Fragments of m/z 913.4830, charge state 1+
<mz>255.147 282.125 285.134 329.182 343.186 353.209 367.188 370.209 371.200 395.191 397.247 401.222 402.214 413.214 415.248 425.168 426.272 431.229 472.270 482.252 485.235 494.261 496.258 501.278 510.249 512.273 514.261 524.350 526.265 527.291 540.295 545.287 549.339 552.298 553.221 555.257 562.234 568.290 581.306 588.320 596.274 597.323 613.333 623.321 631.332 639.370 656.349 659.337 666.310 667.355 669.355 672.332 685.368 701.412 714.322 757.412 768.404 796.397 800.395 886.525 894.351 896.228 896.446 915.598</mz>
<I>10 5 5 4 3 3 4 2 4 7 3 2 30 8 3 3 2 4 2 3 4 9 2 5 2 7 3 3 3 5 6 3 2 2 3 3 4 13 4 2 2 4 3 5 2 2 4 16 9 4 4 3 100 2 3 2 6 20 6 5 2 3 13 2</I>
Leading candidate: LDPSVFHV - very strong, 99%
Formula: C43H64N10O12
Theoretical neutral mass: 912.4705 Da
Precursor mass error: +5.7 ppm
Bond coverage: 7 of 7
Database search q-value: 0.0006
From protein: Nucleolar complex protein 4 homolog (NOC4L, Q9BVI4)
Peaks accounted for: {"y2": 255.147, "int FH": 285.134, "b4-H2O": 395.191, "y3": 402.214, "b4": 413.214, "int PSVF": 431.229, "b5-H2O": 494.261, "y4": 501.278, "b5": 512.273, "int PSVFH": 568.290, "y5": 588.320, "b6": 659.337, "y6-H2O": 667.355, "y6": 685.368, "a7": 768.404, "b7": 796.397, "y7": 800.395, "precursor-NH3": 896.446}

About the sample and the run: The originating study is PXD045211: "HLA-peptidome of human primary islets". Sample organism: Homo sapiens. Recorded for this sample: material: pancreatic islets; clinical group: non-diabetic donor; treatment: none (untreated); extract: HLA class I-bound peptides (W6/32 immunoprecipitation). The peptides were not produced by a protease digestion step. Tandem mass spectra were obtained on timsTOF SCP.